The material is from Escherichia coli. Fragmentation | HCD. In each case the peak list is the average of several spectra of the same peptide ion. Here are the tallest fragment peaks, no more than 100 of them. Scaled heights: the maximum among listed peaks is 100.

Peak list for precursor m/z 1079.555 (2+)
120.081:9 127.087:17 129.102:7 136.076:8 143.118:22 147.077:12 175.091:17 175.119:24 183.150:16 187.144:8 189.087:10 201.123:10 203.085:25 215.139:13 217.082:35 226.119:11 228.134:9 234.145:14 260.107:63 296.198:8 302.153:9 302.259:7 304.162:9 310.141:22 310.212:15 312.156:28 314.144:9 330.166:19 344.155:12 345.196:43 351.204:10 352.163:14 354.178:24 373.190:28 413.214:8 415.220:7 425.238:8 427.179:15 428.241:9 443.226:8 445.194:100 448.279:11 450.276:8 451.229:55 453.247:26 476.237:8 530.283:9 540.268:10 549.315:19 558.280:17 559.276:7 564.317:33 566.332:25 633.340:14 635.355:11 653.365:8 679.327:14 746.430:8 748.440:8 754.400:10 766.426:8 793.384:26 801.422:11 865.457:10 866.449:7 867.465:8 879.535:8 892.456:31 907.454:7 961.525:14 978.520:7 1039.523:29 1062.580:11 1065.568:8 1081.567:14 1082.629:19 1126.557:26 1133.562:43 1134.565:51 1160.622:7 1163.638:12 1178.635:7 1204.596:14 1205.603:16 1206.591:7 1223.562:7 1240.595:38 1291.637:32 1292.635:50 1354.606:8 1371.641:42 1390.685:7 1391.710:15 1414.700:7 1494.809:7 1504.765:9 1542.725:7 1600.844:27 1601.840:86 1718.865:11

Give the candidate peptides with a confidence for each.
1. DTLDIPLVSAPEATADNLFR	99%

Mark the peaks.
immonium F = 120.081, y1 = 175.119, a2 = 189.087, b2 = 217.082, PLV internal = 310.212, b3-H2O = 312.156, b3 = 330.166, b4-H2O = 427.179, b4 = 445.194, a5 = 530.283, b5-H2O = 540.268, y4 = 549.315, b5 = 558.280, b5+i = 559.276, y8 = 907.454, y10 = 1133.562, y10+i = 1134.565, y11 = 1204.596, y11+i = 1205.603, y11+2i = 1206.591, y12 = 1291.637, y12+i = 1292.635, y13 = 1390.685, y15 = 1600.844

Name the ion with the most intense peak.
m/z 445.194 is b4: the first 4 residues (DTLD), charge 1+.

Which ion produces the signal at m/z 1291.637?
The identity of the m/z 1291.637 peak is y12: the last 12 residues (SAPEATADNLFR), charge 1+.